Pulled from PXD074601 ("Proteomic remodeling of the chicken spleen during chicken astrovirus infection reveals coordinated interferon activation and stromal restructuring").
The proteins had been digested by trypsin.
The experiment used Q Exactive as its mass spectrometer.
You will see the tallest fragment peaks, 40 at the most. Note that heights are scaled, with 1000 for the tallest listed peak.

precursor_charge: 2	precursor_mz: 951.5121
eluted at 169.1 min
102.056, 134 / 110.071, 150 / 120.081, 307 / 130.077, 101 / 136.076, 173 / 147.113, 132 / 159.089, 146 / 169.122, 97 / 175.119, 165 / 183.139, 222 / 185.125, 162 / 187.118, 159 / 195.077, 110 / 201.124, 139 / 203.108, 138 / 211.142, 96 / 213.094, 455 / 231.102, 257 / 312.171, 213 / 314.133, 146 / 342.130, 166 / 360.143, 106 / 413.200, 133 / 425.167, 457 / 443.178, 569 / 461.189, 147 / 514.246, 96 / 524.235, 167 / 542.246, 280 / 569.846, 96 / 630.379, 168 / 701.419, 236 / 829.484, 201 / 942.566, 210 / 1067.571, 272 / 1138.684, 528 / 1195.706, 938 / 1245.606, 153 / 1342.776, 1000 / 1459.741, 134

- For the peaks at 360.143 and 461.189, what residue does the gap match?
  Gap 101.046: threonine (T), residue mass 101.048.

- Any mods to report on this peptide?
  None.

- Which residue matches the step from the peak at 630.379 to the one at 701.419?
  A residue mass of 71.037, that of alanine (A), matches the observed gap of 71.040.

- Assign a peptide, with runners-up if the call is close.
  ETETVFGPVIQAGLEALK (firm, 99%)

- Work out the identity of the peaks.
  y13 = 1342.776; y12 = 1195.706; b4-H2O = 443.178; y11 = 1138.684; immonium F = 120.081; b5-H2O = 542.246; y7 = 701.419; y9 = 942.566; y8 = 829.484; y6 = 630.379; b3-H2O = 342.130; b4 = 461.189; int TV = 201.124; a1 = 102.056; y1 = 147.113; b3 = 360.143; y11++ = 569.846

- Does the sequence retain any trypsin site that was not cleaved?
  No, none.

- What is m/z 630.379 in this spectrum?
  The peak at m/z 630.379 is y6: the last 6 residues (GLEALK), charge 1+.